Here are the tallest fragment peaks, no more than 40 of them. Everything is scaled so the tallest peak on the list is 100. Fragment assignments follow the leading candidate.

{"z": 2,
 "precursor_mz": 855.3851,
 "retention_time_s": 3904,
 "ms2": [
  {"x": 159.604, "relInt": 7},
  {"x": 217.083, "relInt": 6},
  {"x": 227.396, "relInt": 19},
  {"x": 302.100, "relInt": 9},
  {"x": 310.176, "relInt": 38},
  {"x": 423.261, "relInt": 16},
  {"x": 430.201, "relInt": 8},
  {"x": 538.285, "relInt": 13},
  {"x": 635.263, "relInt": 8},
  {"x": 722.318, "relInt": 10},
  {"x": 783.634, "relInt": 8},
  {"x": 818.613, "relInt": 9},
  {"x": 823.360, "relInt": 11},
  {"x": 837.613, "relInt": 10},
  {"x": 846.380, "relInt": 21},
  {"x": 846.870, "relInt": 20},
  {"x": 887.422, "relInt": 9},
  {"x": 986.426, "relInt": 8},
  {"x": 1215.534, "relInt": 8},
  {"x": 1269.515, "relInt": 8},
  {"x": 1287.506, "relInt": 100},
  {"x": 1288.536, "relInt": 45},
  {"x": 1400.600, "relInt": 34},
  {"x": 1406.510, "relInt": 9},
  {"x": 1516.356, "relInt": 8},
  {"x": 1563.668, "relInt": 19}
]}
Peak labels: 310.176 y2 +YK; 423.261 y3 +L; 538.285 y4 +D; 887.422 y7 +YGE; 217.083 b2 +ES; 430.201 b4 +GR; 722.318 b6 +YE; 823.360 b7 +T; 986.426 b8 +Y; 1287.506 b11 +GED; 1400.600 b12 +L; 1563.668 b13 +Y; 1269.515 b11-H2O; 635.263 b11-H2O 2+; 846.380 parent-H2O 2+; 846.870 parent-NH3 2+; 302.100 internal-GED
Call: ESGRYETYGEDLYK (confidence 0.99)
Modified residues: none | Molecular formula: C75H108N18O28 | Theoretical neutral mass: 1708.7580 Da | Error: -1.4 ppm | Backbone bonds with an ion: 9 of 13 | Protein match: Proline--tRNA ligase (proS, Q04MI4) | Protein positions: 82-95 | Taxon: Streptococcus pneumoniae | Order taken from the database: E1-S2, G3-R4, Y5-E6, G9-E10

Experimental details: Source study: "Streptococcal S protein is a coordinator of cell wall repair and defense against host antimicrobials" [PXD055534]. Species of origin: Streptococcus pneumoniae D39. The sample: strain: D39; material: cell lysate; medium: C+Y medium; time: exponential phase (OD600 0.2); extract: GFP-Trap pull-down. Proteolysis: trypsin. Instrument | Orbitrap Exploris 480.